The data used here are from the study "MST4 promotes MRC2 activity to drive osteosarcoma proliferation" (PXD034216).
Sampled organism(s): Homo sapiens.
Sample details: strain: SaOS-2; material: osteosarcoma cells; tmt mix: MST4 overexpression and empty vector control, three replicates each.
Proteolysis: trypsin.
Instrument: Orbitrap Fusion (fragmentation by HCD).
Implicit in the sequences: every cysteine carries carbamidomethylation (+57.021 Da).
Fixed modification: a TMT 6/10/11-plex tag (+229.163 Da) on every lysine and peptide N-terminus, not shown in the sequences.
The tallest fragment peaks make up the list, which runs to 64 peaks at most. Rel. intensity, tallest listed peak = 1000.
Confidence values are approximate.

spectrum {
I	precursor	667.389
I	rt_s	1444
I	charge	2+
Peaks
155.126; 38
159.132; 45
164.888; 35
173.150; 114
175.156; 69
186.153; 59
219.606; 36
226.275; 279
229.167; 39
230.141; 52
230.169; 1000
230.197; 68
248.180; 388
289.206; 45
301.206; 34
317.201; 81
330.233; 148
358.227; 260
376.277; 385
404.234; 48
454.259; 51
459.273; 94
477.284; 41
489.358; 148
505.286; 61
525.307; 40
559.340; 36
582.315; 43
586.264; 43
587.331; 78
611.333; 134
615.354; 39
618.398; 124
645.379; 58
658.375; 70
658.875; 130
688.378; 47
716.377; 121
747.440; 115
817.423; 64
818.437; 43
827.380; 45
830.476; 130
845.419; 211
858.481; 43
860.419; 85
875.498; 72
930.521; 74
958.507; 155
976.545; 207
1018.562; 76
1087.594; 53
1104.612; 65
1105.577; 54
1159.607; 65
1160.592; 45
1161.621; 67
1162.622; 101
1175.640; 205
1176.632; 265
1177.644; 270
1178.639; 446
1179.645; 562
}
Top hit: QTQEEIK 99%
Modified residues: only the fixed ones | Theoretical neutral mass: 1332.7655 Da | Intensity explained: 43% | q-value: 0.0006 | Protein: Oxysterol-binding protein-related protein 8 (OSBPL8, Q9BZF1) | Neutral mass: 1332.763 Da
Fragment ions:
  230.17 tag ion
  330.23 a1
  358.23 b1
  376.28 y1
  459.27 b2
  489.36 y2
  559.34 a3
  587.33 b3
  618.40 y3
  658.38 prec-H2O^2
  658.88 prec-NH3^2
  688.38 a4
  716.38 b4
  747.44 y4
  817.42 a5
  845.42 b5
  875.50 y5
  958.51 b6
  976.55 y6